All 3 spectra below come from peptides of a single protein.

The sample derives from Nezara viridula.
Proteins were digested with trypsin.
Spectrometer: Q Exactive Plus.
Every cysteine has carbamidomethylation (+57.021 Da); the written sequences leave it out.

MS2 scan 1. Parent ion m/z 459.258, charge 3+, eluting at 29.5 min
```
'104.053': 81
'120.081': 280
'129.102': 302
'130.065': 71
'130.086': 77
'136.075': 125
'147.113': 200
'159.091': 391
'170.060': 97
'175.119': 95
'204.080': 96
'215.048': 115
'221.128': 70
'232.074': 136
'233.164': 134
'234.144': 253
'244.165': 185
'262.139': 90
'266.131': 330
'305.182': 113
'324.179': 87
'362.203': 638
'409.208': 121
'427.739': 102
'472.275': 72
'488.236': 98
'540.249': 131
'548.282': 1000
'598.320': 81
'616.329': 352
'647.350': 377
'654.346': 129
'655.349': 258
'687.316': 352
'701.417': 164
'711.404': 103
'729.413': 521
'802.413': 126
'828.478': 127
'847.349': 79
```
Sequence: KITTDGLVWGASK (prob. 99%)
Peak identities:
```
'104.053': 81 ?
'120.081': 280 ?
'129.102': 302 y1-18
'130.065': 71 ?
'130.086': 77 y1-17
'136.075': 125 ?
'147.113': 200 y1
'159.091': 391 imm. W
'170.060': 97 ?
'175.119': 95 ?
'204.080': 96 ?
'215.048': 115 ?
'221.128': 70 ?
'232.074': 136 ?
'233.164': 134 ?
'234.144': 253 y2
'244.165': 185 ?
'262.139': 90 ?
'266.131': 330 y5-17^2
'305.182': 113 y3
'324.179': 87 y6^2
'362.203': 638 y4
'409.208': 121 ?
'427.739': 102 ?
'472.275': 72 ?
'488.236': 98 ?
'540.249': 131 ?
'548.282': 1000 y5
'598.320': 81 b6-18
'616.329': 352 b6
'647.350': 377 y6
'654.346': 129 ?
'655.349': 258 ?
'687.316': 352 ?
'701.417': 164 a7
'711.404': 103 b7-18
'729.413': 521 b7
'802.413': 126 ?
'828.478': 127 b8
'847.349': 79 ?
```
Probable co-eluting peptide: ACFMFDK, 2+, precursor 459.70. Ions: b2 232.07, y2 262.14, y3 409.21, y4 540.25, y5 687.32, y6 847.35

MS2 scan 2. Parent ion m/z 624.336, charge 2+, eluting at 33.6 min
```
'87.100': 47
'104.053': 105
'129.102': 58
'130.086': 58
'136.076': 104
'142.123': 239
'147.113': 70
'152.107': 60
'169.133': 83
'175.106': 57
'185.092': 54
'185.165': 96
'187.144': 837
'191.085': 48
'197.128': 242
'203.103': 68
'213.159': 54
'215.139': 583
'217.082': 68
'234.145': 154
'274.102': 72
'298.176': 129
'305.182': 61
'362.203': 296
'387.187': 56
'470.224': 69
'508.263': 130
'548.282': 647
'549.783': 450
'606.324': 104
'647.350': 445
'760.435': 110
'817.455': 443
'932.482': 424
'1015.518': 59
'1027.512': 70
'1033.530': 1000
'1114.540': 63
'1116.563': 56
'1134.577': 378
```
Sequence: ITTDGLVWGASK (prob. 99%)
Peak identities:
```
'87.100': 47 ?
'104.053': 105 ?
'129.102': 58 y1-18
'130.086': 58 y1-17
'136.076': 104 ?
'142.123': 239 ?
'147.113': 70 y1
'152.107': 60 ?
'169.133': 83 ?
'175.106': 57 internal TT-28
'185.092': 54 internal TT-18
'185.165': 96 internal LV-28
'187.144': 837 a2
'191.085': 48 ?
'197.128': 242 b2-18
'203.103': 68 internal TT
'213.159': 54 internal LV
'215.139': 583 b2
'217.082': 68 internal TD
'234.145': 154 y2
'274.102': 72 internal TDG
'298.176': 129 b3-18
'305.182': 61 y3
'362.203': 296 y4
'387.187': 56 internal TDGL
'470.224': 69 b5-18
'508.263': 130 y10-18^2
'548.282': 647 y5
'549.783': 450 ?
'606.324': 104 ?
'647.350': 445 y6
'760.435': 110 y7
'817.455': 443 y8
'932.482': 424 y9
'1015.518': 59 y10-18
'1027.512': 70 ?
'1033.530': 1000 y10
'1114.540': 63 ?
'1116.563': 56 y11-18
'1134.577': 378 y11
```

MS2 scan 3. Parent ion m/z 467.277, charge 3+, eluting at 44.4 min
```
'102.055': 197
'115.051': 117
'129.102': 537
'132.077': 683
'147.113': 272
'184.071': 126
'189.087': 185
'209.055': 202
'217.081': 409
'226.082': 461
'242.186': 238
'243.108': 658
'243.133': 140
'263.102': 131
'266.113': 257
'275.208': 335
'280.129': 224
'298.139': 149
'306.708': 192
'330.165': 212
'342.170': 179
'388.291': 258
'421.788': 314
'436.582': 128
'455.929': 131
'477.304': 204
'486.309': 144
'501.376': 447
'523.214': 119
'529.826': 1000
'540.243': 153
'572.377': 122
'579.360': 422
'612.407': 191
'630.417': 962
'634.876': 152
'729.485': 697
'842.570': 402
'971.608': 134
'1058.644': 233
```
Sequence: NQVSELVELLKK (prob. 99%)
Peak identities:
```
'102.055': 197 imm. E
'115.051': 117 ?
'129.102': 537 y1-18
'132.077': 683 ?
'147.113': 272 y1
'184.071': 126 ?
'189.087': 185 internal SE-28
'209.055': 202 ?
'217.081': 409 internal SE
'226.082': 461 b2-17
'242.186': 238 internal LK
'243.108': 658 b2
'243.133': 140 internal EL
'263.102': 131 ?
'266.113': 257 ?
'275.208': 335 y2
'280.129': 224 ?
'298.139': 149 ?
'306.708': 192 y5-18^2
'330.165': 212 internal SEL
'342.170': 179 ?
'388.291': 258 y3
'421.788': 314 y7^2
'436.582': 128 ?
'455.929': 131 ?
'477.304': 204 y8-18^2
'486.309': 144 y8^2
'501.376': 447 y4
'523.214': 119 ?
'529.826': 1000 y9^2
'540.243': 153 b5-18
'572.377': 122 ?
'579.360': 422 y10^2
'612.407': 191 y5-18
'630.417': 962 y5
'634.876': 152 y11-17^2
'729.485': 697 y6
'842.570': 402 y7
'971.608': 134 y8
'1058.644': 233 y9
```

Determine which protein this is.
Elongation factor 1-delta (NEZAVI_LOCUS14175, A0A9P0HRN8).

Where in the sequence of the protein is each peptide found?
NQVSELVELLKK (315-326), KITTDGLVWGASK (430-442), ITTDGLVWGASK (431-442).

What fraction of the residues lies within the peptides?
They cover 5% of the protein, 25 of its 491 residues.